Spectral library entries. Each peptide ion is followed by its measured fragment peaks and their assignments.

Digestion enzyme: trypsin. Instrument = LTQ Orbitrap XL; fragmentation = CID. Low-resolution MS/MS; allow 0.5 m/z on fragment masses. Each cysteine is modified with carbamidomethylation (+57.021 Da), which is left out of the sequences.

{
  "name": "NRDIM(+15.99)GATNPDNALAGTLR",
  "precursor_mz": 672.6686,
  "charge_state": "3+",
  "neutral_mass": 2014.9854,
  "peak_mz": [201.24,255.21,270.09,327.27,348.75,389.35,400.24,432.96,446.22,459.35,486.02,495.14,507.17,517.30,518.36,521.69,525.24,530.95,567.25,571.55,573.76,579.89,581.27,592.81,598.55,600.46,614.57,622.20,628.37,629.47,630.51,631.43,632.34,636.43,637.80,638.88,646.46,648.97,650.44,654.34,655.37,657.33,661.18,663.74,664.56,676.29,684.99,693.82,701.17,705.80,741.94,750.42,777.30,786.05,814.86,831.65,848.63,865.32,920.83,946.61,971.77,989.33,990.86,1034.40],
  "abundance": [12,29,12,11,16,23,11,10,40,46,28,13,26,18,22,37,15,33,17,12,25,36,13,42,12,14,13,17,88,36,42,29,17,13,24,14,13,28,14,40,100,21,27,63,12,21,65,55,18,27,16,12,47,34,59,10,23,36,10,13,15,22,18,11],
  "ion": ["","","y2-H2O","","","y3","","","y4","","","b9 2+","","y5","","","","","","y11 2+","","","","","","","","y12 2+","b5-H2O","b5-H2O iso1","y6","","","","","","b5","","","","","y13 2+","","","","","b13-H2O 2+","b13 2+","","","","b14 2+ or y15-H2O 2+","","b15 2+","b16 2+","","","b17 2+","","","","b9","",""]
}
How sure: near certain, 99%

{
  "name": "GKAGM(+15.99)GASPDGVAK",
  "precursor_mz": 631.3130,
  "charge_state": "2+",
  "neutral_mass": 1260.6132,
  "peak_mz": [222.17,239.29,240.10,374.30,375.30,390.51,401.09,474.96,491.02,545.77,561.26,567.71,578.34,579.13,579.84,586.29,587.02,587.71,588.51,589.26,590.81,591.98,595.10,596.81,599.31,599.95,600.66,601.92,603.66,604.89,606.04,608.64,612.93,613.66,614.55,619.44,620.39,622.26,622.90,623.51,660.13,673.29,674.45,702.13,743.78,764.03,789.38,794.63,801.38,802.32,807.41,824.37,825.49,839.56,876.95,879.11,888.41,889.28,941.25,960.46,1005.58,1076.53,1077.42,1133.80],
  "abundance": [6,10,7,28,5,9,5,5,9,13,6,9,11,31,6,20,10,6,10,21,21,22,30,17,100,54,20,6,6,7,14,12,16,17,42,14,17,49,15,13,7,13,19,13,7,6,6,4,13,5,5,16,9,6,4,7,30,11,12,10,25,56,17,4],
  "ion": ["","b3-H2O","","y4","y4 iso1","","","y10 2+","","","a7","","","","","y6","","","","b7","","","","","","","","","","","","","","","","","","precursor-H2O 2+","","","","y7","","","","","","","y9","y9 iso1","","","","","","","b10","b10 iso1","","","y11","y12","y12 iso1",""]
}
How sure: near certain, 99%